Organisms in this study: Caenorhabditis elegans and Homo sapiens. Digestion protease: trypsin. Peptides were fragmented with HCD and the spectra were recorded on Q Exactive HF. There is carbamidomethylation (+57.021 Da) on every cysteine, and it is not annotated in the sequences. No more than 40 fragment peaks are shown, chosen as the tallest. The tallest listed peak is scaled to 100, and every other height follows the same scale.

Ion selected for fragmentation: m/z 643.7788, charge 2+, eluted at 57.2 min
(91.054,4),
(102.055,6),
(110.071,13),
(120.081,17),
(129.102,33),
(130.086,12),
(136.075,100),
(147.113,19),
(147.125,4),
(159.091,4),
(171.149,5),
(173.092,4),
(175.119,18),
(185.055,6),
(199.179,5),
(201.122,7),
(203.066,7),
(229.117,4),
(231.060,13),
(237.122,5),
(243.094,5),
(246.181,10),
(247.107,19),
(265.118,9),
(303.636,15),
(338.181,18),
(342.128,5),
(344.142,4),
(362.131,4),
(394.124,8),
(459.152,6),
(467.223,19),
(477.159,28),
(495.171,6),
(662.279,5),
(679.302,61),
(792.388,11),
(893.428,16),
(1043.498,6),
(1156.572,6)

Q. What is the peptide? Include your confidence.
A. {"DDYTIPDEYR": "firm"}

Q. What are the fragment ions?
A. Imm-Y at 136.075, y5 at 679.302, b4-H2O at 477.159, int(YT-H2O) at 247.107, y3 at 467.223, y2 at 338.181, y1 at 175.119, y7 at 893.428, b2 at 231.060, y6 at 792.388, int(YT) at 265.118, b3 at 394.124, a2 at 203.066, Imm-E at 102.055, b4 at 495.171, y5-NH3 at 662.279, int(PDE) at 342.128, int(YT-CO) at 237.122

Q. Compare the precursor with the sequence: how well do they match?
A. By calculation the m/z is 643.7804, which means an error of -2.5 ppm.

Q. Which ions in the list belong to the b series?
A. b2, b3 and b4.